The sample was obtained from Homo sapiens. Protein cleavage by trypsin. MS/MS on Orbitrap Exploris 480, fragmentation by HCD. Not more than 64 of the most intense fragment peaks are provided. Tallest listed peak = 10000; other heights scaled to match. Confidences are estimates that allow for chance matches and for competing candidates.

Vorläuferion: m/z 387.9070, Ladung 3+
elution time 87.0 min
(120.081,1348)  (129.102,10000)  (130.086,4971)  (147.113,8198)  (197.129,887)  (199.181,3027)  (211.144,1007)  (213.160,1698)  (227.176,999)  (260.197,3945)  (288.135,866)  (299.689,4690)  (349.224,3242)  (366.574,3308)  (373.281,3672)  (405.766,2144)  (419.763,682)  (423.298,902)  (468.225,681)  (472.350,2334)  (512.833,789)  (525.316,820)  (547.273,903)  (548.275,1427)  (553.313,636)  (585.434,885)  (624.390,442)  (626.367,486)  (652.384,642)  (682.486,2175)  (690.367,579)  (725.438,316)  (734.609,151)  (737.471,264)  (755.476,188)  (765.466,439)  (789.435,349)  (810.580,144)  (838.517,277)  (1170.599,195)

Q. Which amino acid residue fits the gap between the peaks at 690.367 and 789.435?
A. Here the gap is 99.068, a match for valine (V) with its residue mass of 99.068.

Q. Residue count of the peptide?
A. Number of residues: 10.

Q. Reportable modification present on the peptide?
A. Affirmative: oxidation on M1.

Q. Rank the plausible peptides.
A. M[Oxidation]GFKPLVLLK - 0.99

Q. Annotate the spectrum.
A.
ion	m/z
immonium F	120.081
y1-H2O	129.102
y1-NH3	130.086
y1	147.113
int LL-CO	199.181
int PL	211.144
int LV	213.160
int LL	227.176
y2	260.197
b3-CH4SO	288.135
precursor-CH4SO(3+)	366.574
y3	373.281
int PLVL	423.298
y4	472.350
y5	585.434
b6-CH4SO	626.367
y6	682.486
b6	690.367
b7-CH4SO	725.438
b7	789.435
y7	810.580
b8-CH4SO	838.517

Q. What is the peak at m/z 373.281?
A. Assignment for m/z 373.281: y3, i.e. the last 3 residues (LLK), charge 1+.

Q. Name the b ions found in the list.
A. b6 and b7.

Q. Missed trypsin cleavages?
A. There are none.